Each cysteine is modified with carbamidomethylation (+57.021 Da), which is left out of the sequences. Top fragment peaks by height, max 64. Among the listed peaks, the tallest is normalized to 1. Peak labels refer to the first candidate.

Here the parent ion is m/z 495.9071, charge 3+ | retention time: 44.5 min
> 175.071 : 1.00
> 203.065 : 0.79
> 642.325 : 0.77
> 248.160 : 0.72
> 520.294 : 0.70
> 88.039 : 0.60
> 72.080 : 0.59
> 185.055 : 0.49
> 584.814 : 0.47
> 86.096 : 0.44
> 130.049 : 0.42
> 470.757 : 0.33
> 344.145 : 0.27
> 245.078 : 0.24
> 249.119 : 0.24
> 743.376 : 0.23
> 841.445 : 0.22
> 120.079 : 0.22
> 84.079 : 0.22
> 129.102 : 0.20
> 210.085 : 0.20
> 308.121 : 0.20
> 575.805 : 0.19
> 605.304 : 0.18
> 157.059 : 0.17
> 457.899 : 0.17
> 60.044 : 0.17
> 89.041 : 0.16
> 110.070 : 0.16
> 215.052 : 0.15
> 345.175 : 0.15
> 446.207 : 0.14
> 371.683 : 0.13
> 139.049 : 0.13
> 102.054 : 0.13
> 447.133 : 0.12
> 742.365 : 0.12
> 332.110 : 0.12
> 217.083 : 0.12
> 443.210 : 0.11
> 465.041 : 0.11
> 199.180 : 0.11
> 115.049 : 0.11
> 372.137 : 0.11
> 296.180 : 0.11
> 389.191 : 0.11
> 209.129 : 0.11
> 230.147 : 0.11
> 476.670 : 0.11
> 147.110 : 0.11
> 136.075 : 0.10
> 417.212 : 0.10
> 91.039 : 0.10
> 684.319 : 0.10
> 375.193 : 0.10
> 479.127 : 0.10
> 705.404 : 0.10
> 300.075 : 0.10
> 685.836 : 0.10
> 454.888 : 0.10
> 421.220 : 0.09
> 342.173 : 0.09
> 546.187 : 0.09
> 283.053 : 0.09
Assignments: y1 147.110, y2 248.160, y5 605.304, y6 742.365, y6^2 371.683, y7 841.445, y7^2 421.220, y8^2 470.757, y9^2 520.294, y10^2 584.814, y11^2 642.325, y12^2 685.836, b2 203.065, b4 447.133, y1-18 129.102, y2-18 230.147, y3-18 345.175, y10-18^2 575.805, b2-18 185.055, b3-18 300.075, a1 88.039, a2 175.071, internal DT 217.083, internal DE 245.078, internal DEV 344.145, internal DEVV 443.210, imm. S 60.044, imm. V 72.080, imm. K-17 84.079, imm. L/I 86.096, imm. E 102.054, imm. H 110.070
Potential peptides:
* DSDEVVVHELDTK | near certain
Calculated mass: 1484.6995 Da; Intensity explained: 69%; Bond coverage: 10 of 12; Residues the ladder does not order: E9-D11

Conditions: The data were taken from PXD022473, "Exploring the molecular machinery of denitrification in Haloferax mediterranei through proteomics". Taxon: Haloferax mediterranei ATCC 33500. Conditions of this sample: strain: R-4 (ATCC 33500); material: membrane fraction (detergent micelles); genotype: wild type; treatment: anaerobic with 50 mM nitrate (denitrifying); time: 6 days anaerobic incubation; medium: 20% salt water with 0.5% yeast extract; extract: Triton X-100 solubilised membrane proteins; method: reversed-phase peptide LC, positive ESI QTOF, Auto MS/MS. Proteolysis: trypsin. Fragmented by CID.